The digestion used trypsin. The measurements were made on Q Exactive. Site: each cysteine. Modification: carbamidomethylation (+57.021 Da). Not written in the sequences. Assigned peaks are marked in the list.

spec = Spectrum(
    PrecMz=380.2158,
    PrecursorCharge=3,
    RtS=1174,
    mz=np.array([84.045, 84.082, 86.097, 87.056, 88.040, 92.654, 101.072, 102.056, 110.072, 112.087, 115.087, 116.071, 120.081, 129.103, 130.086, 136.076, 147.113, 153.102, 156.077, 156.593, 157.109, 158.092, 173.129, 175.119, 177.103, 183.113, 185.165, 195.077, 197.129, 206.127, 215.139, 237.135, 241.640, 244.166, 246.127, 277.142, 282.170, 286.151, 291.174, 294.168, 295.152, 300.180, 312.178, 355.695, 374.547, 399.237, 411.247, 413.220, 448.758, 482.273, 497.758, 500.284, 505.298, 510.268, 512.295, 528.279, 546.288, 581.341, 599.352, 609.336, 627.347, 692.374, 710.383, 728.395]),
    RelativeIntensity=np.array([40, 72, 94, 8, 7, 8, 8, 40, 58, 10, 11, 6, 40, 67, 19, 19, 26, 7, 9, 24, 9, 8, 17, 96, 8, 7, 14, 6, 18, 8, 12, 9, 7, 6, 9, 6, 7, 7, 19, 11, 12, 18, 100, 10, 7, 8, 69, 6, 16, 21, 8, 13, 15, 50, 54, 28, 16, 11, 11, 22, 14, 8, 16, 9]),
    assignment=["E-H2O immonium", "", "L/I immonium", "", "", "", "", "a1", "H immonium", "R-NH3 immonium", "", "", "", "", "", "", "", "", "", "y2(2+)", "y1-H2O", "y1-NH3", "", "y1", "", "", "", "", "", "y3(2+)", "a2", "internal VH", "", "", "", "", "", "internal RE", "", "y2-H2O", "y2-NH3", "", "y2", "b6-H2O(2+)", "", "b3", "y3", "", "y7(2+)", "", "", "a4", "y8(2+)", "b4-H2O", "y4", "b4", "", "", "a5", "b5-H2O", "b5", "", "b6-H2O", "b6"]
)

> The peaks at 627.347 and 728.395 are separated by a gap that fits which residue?
Measured gap 101.048 versus residue mass 101.048: a match to threonine (T).

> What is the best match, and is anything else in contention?
1. ELREVTVHR (0.99)

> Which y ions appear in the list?
y1, y2, y3, y4, y7 and y8.

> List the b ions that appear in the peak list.
b3, b4, b5 and b6.